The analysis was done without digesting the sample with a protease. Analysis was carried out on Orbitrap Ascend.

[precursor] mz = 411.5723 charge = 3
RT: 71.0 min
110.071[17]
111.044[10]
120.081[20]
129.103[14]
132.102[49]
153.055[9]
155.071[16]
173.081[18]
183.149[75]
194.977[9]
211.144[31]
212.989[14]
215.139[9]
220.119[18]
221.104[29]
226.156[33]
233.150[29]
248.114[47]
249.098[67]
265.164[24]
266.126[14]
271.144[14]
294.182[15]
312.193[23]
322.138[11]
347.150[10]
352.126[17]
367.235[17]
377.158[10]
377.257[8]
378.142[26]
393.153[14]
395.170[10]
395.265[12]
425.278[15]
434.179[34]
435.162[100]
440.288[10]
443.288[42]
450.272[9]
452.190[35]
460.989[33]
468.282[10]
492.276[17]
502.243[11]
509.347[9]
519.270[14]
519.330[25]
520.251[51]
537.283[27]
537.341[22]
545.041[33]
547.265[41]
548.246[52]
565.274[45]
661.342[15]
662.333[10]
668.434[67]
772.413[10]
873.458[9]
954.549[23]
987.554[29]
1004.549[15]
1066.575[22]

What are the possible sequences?
QHEGLPKPLTL (99%)

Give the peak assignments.
435.162 b(4)-NH3
183.149 int(LP-CO)
668.434 y(6)
249.098 b(2)-NH3
548.246 b(5)-NH3
132.102 y(1)
248.114 b(2)-H2O
565.274 b(5)
443.288 y(4)
547.265 b(5)-H2O
452.190 b(4)
434.179 b(4)-H2O
226.156 int(PK)
211.144 int(LP)
233.150 y(2)
537.283 a(5)
378.142 b(3)-NH3
312.193 int(PLT)
537.341 int(PKPLT)
110.071 imm H
492.276 b(9)-NH3++
425.278 y(4)-H2O
294.182 int(PLT-H2O)
266.126 b(2)
440.288 int(KPLT)
377.158 b(3)-H2O
772.413 b(7)-H2O
395.170 b(3)
662.333 b(6)
215.139 y(2)-H2O

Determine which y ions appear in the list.
y1, y2, y4 and y6.

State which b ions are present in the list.
b2, b3, b4, b5 and b6.

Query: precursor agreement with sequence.
The expected m/z is 411.5714, making the error +2.1 ppm.